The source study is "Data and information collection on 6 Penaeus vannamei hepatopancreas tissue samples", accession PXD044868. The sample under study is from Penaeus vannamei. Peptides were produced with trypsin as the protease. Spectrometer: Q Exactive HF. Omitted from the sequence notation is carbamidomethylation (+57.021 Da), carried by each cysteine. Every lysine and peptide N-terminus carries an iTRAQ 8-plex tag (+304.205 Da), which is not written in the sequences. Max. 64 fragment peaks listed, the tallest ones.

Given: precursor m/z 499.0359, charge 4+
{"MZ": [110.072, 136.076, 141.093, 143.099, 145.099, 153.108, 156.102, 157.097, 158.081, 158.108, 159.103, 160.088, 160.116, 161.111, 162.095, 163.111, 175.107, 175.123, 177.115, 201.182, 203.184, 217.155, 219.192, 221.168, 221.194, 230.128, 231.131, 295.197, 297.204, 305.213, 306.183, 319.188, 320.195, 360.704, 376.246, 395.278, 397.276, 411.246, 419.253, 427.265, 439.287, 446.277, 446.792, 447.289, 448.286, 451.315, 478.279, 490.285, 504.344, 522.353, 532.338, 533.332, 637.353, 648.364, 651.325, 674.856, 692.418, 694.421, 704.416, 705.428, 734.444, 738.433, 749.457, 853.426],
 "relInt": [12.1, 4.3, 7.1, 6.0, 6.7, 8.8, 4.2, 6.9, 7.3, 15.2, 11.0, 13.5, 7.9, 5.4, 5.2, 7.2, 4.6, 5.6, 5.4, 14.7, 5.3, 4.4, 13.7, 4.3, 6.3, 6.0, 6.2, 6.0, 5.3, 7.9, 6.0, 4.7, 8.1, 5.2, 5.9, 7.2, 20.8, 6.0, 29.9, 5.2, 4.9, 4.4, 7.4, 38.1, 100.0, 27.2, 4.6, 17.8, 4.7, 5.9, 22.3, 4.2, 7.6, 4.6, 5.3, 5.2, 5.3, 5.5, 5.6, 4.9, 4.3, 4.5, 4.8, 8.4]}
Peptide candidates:
#1 NLIGVSHTESEAK (confidence 0.99)
Modified residues: only the fixed ones
Chemical formula: C72[13C]14H145N23[15N]2O28
Calculated mass: 1992.1101 Da
Intensity explained: 19%
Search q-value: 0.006
From protein: Cytochrome c1, heme protein, mitochondrial (C7M84_004636, A0A3R7QSN8)
Protein positions: 116-128
Peak assignments:
* 110.07 = immonium H
* 305.21 = whole tag
* 419.25 = b1
* 451.32 = y1
* 504.34 = a2
* 522.35 = y2
* 532.34 = b2
* 674.86 = y10++
* 738.43 = y4